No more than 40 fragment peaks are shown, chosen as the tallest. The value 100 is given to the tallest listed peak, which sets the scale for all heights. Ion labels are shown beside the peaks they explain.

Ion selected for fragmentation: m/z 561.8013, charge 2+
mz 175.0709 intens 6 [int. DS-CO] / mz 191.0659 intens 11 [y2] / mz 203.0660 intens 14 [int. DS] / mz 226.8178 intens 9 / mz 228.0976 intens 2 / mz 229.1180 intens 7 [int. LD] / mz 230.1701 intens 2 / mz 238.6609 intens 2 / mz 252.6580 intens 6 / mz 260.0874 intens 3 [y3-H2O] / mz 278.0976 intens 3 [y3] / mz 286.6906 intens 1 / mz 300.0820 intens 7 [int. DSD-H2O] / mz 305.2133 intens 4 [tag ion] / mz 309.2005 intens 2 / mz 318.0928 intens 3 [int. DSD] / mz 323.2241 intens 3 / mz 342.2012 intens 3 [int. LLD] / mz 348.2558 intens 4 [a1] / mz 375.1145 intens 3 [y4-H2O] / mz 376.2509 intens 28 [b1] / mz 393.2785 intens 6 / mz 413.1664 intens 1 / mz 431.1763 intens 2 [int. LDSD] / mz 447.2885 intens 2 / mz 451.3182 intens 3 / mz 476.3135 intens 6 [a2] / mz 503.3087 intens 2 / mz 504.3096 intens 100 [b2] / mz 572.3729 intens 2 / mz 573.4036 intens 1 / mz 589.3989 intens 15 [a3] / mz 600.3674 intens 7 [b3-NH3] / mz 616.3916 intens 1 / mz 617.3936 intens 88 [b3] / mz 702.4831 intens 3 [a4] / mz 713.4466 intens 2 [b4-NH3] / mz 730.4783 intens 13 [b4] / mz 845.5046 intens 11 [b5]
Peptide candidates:
- (+304.21)-AQLLDSDG, probability 99%
Elemental formula: C41[13C]7H80N10[15N]2O18
Calculated mass: 1121.5889 Da
Mass error: -0.8 ppm
Intensity explained: 89%
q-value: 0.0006
Neutral mass: 1121.588 Da
Order not shown by the fragments: D7-G8

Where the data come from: The proteins underwent trypsin digestion. Recorded on Orbitrap Fusion Lumos.